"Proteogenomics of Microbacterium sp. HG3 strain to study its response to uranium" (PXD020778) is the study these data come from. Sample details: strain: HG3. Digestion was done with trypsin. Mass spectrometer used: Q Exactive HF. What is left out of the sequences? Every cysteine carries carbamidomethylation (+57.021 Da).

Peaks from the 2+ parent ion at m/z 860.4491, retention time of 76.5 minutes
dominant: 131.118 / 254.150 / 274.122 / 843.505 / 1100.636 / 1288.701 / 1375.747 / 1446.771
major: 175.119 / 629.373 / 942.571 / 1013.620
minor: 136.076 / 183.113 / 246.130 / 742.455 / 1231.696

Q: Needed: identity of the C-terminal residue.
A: Residue: arginine (R).

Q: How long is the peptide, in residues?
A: Number of residues: 17.

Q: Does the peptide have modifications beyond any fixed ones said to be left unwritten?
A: Modifications to report: none.

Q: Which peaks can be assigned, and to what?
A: 175.119 y1 +R, 629.373 y6, 742.455 y7 +I, 843.505 y8 +T, 942.571 y9 +V, 1013.620 y10 +A, 1100.636 y11 +S, 1231.696 y12 +M, 1288.701 y13 +G, 1375.747 y14 +S, 1446.771 y15 +A, 274.122 b2 +LC, 246.130 a2

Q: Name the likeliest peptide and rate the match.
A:
1. LCASGMSAVTIAAQAIR	0.99

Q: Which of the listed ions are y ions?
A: y1, y6, y7, y8, y9, y10, y11, y12, y13, y14 and y15.